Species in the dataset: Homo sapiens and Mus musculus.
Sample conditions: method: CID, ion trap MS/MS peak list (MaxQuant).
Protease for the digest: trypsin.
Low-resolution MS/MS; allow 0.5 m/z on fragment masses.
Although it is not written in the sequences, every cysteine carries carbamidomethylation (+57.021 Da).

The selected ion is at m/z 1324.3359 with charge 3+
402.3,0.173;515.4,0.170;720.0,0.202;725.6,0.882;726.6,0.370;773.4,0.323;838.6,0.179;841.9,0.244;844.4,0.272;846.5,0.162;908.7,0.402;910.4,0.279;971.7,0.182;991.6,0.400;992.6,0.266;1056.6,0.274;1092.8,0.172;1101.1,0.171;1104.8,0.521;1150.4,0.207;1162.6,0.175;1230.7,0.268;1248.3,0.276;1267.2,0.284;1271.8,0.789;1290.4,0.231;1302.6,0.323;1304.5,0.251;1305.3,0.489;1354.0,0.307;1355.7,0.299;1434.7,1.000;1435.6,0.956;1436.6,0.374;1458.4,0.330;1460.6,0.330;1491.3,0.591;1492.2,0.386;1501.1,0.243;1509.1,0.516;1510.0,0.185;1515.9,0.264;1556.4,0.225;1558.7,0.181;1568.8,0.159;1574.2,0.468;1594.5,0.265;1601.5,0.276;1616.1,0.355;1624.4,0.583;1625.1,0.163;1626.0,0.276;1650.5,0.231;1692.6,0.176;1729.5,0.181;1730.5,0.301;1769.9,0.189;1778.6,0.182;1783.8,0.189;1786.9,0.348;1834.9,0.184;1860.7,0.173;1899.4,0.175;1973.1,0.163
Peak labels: 402.3: y3, 515.4: y4, 725.6: y6, 726.6: y6 isotope, 773.4: b6, 838.6: y7, 844.4: b7, 908.7: y18^2+, 991.6: b8, 992.6: b8 isotope, 1104.8: b9, 1271.8: y36^3+, 1434.7: y28^2+, 1558.7: b30-18^2+ or b30-17^2+, 1834.9: b35^2+, 1899.4: b36^2+
Best match: [Carbamyl]-DLEQDEAFIPVGESLKDLIDQSQSSGSGSGLPLLVQR
Confidence: low